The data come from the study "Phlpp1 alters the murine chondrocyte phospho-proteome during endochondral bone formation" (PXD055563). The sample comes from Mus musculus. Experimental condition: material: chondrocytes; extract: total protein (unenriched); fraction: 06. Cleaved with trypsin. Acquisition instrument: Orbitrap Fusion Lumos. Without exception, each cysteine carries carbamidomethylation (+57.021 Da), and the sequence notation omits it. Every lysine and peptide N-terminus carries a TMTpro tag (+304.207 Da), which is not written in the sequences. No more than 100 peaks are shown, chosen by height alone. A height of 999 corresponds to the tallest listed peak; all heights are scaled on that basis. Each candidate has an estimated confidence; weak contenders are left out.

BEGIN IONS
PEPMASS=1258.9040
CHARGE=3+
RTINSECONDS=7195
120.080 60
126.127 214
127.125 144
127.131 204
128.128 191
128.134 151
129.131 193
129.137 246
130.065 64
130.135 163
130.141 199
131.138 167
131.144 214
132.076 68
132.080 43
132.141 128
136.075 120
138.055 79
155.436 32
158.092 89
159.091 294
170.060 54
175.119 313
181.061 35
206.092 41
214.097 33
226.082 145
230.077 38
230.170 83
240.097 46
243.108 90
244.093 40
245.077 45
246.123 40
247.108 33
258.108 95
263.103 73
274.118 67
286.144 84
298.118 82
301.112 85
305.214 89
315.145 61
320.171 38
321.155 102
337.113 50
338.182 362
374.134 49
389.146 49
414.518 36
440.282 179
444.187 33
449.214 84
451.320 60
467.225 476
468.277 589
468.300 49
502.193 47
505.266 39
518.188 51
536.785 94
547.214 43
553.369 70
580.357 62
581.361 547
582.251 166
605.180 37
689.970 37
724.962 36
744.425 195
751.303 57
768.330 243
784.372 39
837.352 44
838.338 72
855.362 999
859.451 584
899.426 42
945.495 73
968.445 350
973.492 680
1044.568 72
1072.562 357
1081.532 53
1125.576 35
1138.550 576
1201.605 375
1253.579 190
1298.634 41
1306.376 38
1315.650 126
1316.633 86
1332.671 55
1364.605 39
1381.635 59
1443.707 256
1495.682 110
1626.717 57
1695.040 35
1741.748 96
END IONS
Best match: YIYDNVENQWQEFDMNQDGLISWDEYR
Confidence: 0.99
Mods: only the fixed ones
Calculated mass: 3773.6905 Da
Mass error: -0.1 ppm
Share of listed intensity explained: 88%
Cleavages seen: 23 of 26
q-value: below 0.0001
Protein: Calumenin (Calu, Q6XLQ8)
Residues the ladder does not order: W10-F13
Fragment ions: 120.080 (immonium F), 126.127 (tag reporter), 127.125 (tag reporter), 127.131 (tag reporter), 128.128 (tag reporter), 128.134 (tag reporter), 129.131 (tag reporter), 129.137 (tag reporter), 130.135 (tag reporter), 130.141 (tag reporter), 131.138 (tag reporter), 131.144 (tag reporter), 132.141 (tag reporter), 136.075 (immonium Y), 158.092 (y1-NH3), 159.091 (immonium W), 175.119 (y1), 226.082 (internal-EN-H2O), 230.077 (internal-DN), 240.097 (internal-QE-H2O), 243.108 (internal-NQ), 244.093 (internal-EN), 245.077 (internal-DE), 246.123 (internal-SW-CO), 258.108 (internal-QE), 263.103 (internal-FD), 274.118 (internal-SW), 301.112 (internal-QDG), 305.214 (tag ion), 315.145 (internal-QW), 320.171 (y2-H2O), 321.155 (y2-NH3), 338.182 (y2), 389.146 (internal-SWD), 440.282 (a1), 444.187 (internal-WQE), 449.214 (y3-H2O), 467.225 (y3), 468.277 (b1), 518.188 (internal-SWDE), 553.369 (a2), 581.361 (b2), 582.251 (y4), 744.425 (b3), 751.303 (y5-NH3), 768.330 (y5), 837.352 (y6-H2O), 838.338 (y6-NH3), 855.362 (y6), 859.451 (b4), 945.495 (a5), 968.445 (y7), 973.492 (b5), 1044.568 (a6), 1072.562 (b6), 1081.532 (y8), 1138.550 (y9), 1201.605 (b7), 1253.579 (y10), 1315.650 (b8), 1364.605 (y11-NH3), 1381.635 (y11), 1443.707 (b9), 1495.682 (y12), 1626.717 (y13), 1741.748 (y14)